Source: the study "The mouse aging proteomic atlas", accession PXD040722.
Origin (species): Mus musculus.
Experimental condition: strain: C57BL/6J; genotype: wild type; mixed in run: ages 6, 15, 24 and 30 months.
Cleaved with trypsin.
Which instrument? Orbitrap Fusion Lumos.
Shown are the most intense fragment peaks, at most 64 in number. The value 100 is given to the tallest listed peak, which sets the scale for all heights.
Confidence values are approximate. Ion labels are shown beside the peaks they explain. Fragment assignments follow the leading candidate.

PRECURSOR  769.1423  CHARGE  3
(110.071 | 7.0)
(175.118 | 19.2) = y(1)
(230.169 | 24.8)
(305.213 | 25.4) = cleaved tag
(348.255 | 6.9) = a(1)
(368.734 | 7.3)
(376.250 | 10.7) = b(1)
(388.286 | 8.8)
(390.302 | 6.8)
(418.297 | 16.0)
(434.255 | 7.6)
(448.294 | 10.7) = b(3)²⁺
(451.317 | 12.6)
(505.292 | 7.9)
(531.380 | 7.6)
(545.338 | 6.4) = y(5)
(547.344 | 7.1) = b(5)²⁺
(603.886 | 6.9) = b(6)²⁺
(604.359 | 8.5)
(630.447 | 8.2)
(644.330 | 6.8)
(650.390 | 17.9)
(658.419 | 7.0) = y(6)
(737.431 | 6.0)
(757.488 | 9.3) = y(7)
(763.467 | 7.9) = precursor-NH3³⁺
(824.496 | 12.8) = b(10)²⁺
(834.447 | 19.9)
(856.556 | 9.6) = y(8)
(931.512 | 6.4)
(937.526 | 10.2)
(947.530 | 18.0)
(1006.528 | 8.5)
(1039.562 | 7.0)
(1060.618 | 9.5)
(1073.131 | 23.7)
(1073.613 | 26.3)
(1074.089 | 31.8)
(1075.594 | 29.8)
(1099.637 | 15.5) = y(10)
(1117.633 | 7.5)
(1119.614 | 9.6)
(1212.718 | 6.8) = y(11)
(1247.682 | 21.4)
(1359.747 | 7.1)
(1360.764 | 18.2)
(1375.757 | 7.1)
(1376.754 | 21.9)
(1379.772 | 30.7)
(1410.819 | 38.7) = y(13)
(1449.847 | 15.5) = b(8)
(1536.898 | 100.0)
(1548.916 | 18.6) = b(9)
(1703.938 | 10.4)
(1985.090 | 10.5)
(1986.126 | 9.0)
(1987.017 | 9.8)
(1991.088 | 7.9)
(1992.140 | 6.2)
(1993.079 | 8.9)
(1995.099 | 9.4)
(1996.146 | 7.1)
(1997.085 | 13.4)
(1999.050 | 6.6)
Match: (+304.21)-ASK(+304.21)PTLNEVVIVSAIR, probability 99%
Theoretical neutral mass: 2304.4026 Da
Error: +1.1 ppm
Cleavages seen: 9 of 15
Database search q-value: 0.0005
Source protein: Acetyl-CoA acetyltransferase, mitochondrial (Acat1, Q8QZT1)
Location: 31-46
Organism: Mus musculus
Neutral mass: 2304.405 Da
Specificity: one end was not made by the enzyme